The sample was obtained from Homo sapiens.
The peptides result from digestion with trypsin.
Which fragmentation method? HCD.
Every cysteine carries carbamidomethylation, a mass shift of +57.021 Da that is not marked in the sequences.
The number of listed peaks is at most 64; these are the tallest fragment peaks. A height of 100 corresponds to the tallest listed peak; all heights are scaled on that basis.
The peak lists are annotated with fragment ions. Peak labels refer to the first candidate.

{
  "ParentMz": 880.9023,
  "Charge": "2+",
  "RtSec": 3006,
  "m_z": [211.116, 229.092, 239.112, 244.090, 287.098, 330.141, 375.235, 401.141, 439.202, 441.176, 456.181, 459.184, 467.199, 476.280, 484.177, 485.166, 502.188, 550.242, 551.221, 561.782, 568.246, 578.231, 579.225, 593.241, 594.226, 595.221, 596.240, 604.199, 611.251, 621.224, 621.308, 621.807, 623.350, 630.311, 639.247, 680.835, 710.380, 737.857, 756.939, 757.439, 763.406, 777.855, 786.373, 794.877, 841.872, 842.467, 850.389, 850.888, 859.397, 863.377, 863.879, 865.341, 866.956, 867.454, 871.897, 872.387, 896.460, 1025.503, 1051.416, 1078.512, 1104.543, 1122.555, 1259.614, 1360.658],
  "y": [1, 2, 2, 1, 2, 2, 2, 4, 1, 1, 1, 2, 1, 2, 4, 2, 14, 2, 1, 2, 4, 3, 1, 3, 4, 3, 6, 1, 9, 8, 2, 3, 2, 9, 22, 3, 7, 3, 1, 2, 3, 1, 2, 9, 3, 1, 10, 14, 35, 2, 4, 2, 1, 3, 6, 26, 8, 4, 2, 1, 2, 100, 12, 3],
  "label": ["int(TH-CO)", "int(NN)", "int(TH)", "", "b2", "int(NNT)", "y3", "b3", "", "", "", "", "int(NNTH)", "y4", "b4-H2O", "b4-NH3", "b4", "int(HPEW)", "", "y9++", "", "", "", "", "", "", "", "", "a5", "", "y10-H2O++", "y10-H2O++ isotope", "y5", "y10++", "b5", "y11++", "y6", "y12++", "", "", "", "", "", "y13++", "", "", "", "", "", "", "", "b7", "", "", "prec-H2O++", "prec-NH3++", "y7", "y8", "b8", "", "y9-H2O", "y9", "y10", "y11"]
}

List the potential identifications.
[+43.0058]-ENNTHPEWSFTTVR - 0.99